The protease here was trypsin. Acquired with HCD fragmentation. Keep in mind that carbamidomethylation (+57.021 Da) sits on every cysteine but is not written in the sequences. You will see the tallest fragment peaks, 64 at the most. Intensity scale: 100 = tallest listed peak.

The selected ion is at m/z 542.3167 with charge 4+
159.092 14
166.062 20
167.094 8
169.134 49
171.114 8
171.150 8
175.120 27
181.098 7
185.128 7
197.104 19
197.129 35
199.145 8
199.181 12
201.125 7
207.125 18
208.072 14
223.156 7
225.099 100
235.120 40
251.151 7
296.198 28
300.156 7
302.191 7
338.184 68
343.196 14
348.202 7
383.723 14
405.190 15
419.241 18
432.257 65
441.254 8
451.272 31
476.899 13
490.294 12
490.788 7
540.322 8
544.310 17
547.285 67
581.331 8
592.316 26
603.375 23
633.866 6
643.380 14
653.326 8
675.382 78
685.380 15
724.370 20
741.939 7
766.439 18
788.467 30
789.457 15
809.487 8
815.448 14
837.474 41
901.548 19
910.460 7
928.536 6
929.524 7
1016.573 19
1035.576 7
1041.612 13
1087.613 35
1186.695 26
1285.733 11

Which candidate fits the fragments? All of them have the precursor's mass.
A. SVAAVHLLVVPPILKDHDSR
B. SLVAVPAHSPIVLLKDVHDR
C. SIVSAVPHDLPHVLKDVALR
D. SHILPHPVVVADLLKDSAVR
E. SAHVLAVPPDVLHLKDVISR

SHILPHPVVVADLLKDSAVR, labeled D.

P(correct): 0.99
Annotated peaks: internal-PV-CO = 169.134; internal-VA = 171.114; internal-VV-CO = 171.150; y1 = 175.120; a2 = 197.104; internal-PV = 197.129; internal-VV = 199.145; internal-PH-CO = 207.125; internal-HI-CO = 223.156; b2 = 225.099; internal-PH = 235.120; internal-HI = 251.151; internal-PVV = 296.198; internal-ADL = 300.156; b3 = 338.184; b6++ = 343.196; internal-LPH = 348.202; y4 = 432.257; b8++ = 441.254; b4 = 451.272; b9++ = 490.788; b10++ = 540.322; y10++ = 544.310; y5 = 547.285; internal-PVVVAD = 581.331; y12++ = 643.380; y6 = 675.382; b6 = 685.380; y7 = 788.467; y8 = 901.548; y9 = 1016.573; y10 = 1087.613; y11 = 1186.695